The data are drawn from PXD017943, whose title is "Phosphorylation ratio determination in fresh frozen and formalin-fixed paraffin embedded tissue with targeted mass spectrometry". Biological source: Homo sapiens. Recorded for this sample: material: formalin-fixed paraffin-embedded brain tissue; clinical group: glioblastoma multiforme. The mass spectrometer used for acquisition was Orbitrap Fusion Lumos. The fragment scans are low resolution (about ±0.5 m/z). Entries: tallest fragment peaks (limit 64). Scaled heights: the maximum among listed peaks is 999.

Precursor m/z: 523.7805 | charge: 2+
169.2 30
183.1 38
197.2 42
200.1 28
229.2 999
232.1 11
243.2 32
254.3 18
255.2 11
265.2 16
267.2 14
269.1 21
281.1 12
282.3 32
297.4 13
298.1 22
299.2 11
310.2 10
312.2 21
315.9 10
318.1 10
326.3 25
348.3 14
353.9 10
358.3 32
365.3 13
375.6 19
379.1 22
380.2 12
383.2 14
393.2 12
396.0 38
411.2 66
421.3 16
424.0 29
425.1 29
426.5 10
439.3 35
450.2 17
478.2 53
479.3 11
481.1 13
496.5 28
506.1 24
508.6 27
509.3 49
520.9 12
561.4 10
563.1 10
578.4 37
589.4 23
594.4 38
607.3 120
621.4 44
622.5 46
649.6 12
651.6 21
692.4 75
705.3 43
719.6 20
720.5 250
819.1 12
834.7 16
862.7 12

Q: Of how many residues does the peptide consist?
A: The peptide is 9 residues long.

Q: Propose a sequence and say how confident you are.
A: IS[Phospho]VELPVPI
P(correct): 99%

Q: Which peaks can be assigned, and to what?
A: y2 (229.2); b4 (509.3); b5 (622.5); b2-H3PO4 (183.1); b3-H3PO4 (282.3); b4-H3PO4 (411.2); b6-H3PO4 (621.4); b7-H3PO4 (720.5)

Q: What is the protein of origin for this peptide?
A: Immunoglobulin superfamily member 1 (IGSF1, Q8N6C5), residues 1328 to 1336.